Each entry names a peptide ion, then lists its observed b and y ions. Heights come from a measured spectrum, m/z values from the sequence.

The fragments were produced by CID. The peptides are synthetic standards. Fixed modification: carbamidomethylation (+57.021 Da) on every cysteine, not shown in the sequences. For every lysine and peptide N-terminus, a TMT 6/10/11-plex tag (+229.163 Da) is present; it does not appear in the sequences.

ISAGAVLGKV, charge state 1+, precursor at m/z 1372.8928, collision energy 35
430.286,30 b2
475.344,40 y2
501.323,40 b3
532.366,160 y3
558.345,130 b4
629.382,300 b5
645.450,220 y4
728.450,380 b6
744.518,100 y5
815.555,40 y6
841.534,320 b7
872.577,170 y7
898.556,120 b8
943.614,120 y8
1030.646,539 y9
1255.814,999 b9

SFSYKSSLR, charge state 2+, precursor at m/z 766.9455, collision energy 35
317.202,80 b1
375.235,80 y3
462.267,80 y4
464.271,120 b2
491.798,40 y6^2+
535.314,80 y7^2+
536.316,120 b5^2+
551.303,80 b3
579.832,80 b6^2+
608.848,120 y8^2+
623.348,120 b7^2+
679.890,360 b8^2+
714.366,999 b4
819.525,160 y5
982.588,120 y6
1069.620,200 y7
1071.624,200 b5
1158.656,80 b6
1216.689,240 y8
1245.688,80 b7
1358.772,320 b8

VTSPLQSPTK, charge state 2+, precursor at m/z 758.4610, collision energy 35
329.239,307 b1
376.276,359 y1
430.286,333 b2
477.323,51 y2
500.305,77 y7^2+
517.318,487 b3
574.376,871 y3
594.345,26 y9^2+
614.371,26 b4
661.408,615 y4
727.455,743 b5
789.467,154 y5
855.514,410 b6
902.551,77 y6
942.546,999 b7
999.604,871 y7
1086.636,282 y8
1140.646,154 b9
1187.683,589 y9

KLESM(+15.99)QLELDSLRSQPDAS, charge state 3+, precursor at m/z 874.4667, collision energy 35
389.167,70 y4
415.281,60 b3^2+
458.797,30 b4^2+
532.315,20 b5^2+
587.428,30 b1
596.344,90 b6^2+
652.886,100 b7^2+
659.318,10 y12^2+
700.512,20 b2
715.860,10 y13^2+
717.407,200 b8^2+
760.358,70 y7
773.949,50 b9^2+
829.555,50 b3
831.463,240 b10^2+
853.407,999 y15^2+
916.587,20 b4
931.521,20 b12^2+
960.474,160 y9
961.444,80 y17^2+
1009.571,30 b13^2+
1053.088,30 b14^2+
1063.622,20 b5
1075.501,110 y10
1117.117,310 b15^2+
1188.585,90 y11
1191.681,30 b6
1317.628,60 y12
1430.712,20 y13

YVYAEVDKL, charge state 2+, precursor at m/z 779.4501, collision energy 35
393.234,360 b1
416.753,10 y5^2+
489.360,999 y2
492.302,330 b2
604.387,130 y3
655.365,290 b3
703.455,210 y4
713.903,579 b8^2+
726.402,200 b4
832.498,210 y5
855.445,290 b5
903.535,270 y6
954.513,110 b6
1066.598,390 y7
1069.540,809 b7
1165.667,250 y8

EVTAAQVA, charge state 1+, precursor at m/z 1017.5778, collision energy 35
359.213,60 b1
458.281,90 b2
559.329,130 b3
630.366,240 b4
701.403,360 b5
829.462,839 b6
928.530,999 b7

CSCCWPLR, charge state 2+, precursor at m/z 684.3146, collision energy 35
288.203,20 y2
385.256,220 y3
390.201,240 b1
446.202,40 y6^2+
477.233,100 b2
489.718,10 y7^2+
571.335,200 y4
637.264,190 b3
731.366,120 y5
797.294,689 b4
891.396,180 y6
978.428,529 y7
983.373,999 b5
1080.426,40 b6
1193.510,380 b7

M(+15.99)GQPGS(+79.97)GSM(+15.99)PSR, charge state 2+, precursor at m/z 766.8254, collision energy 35
262.151,30 y2
359.204,370 y3
377.206,120 b1
409.149,30 y7^2+
434.227,120 b2
437.660,10 y8^2+
486.186,40 y9^2+
506.239,90 y4
550.216,20 y10^2+
562.286,919 b3
578.726,60 y11^2+
593.271,120 y5
650.293,999 y6
659.338,60 b4
716.360,480 b5
817.291,90 y7
874.312,130 y8
883.358,30 b6
940.380,40 b7
971.365,849 y9
1027.412,70 b8
1099.424,100 y10
1156.445,280 y11
1174.447,150 b9
1358.532,70 b11

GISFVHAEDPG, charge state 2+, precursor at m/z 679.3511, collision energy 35
288.119,10 y3
436.201,110 y8^2+
471.274,80 b7^2+
479.717,10 y9^2+
488.199,10 y5
536.259,90 y10^2+
593.309,999 b9^2+
625.258,70 y6
634.376,40 b4
641.835,609 b10^2+
733.445,100 b5
870.503,40 b6
871.394,20 y8
941.541,20 b7
1070.583,20 b8
1185.610,40 b9